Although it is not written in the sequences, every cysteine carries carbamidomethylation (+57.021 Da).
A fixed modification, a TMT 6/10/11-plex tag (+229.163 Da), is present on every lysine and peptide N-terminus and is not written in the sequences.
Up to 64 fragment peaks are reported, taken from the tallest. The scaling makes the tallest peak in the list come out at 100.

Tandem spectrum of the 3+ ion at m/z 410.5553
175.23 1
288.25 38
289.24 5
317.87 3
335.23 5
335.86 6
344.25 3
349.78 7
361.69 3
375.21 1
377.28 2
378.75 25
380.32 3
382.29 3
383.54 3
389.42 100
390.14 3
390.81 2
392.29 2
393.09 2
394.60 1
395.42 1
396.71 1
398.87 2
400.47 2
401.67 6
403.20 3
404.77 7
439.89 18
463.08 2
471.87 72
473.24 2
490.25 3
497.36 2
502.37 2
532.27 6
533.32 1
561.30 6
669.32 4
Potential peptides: {"M(ox)LAHEDLR": 0.99}
Mods: oxidation on M1; Formula: C49[13C]4H89N14[15N]O16S; Monoisotopic mass: 1228.6437 Da; Share of listed intensity explained: 41%; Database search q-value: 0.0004; Precursor neutral mass: 1228.644 Da; Residues whose order the peaks leave open: M1-L2, L7-R8
Identified fragments: 471.87: b6(2+), 288.25: y2, 349.78: b4(2+), 532.27: y4, 561.30: b3, 335.23: y5(2+), 669.32: y5, 490.25: b2, 403.20: y3

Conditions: The origin of the sample is Homo sapiens. Cells and islets lysed, FASP digestion, TMT 11-plex labelling, offline basic pH reversed-phase fractionation into 12 fractions; nanoLC (Accucore C18, 2.5 h gradient) on Orbitrap Fusion with multi-notch SPS-MS3 quantification. Digested with trypsin. Spectra were recorded on Orbitrap Fusion using CID fragmentation. Low-resolution MS/MS; allow 0.5 m/z on fragment masses.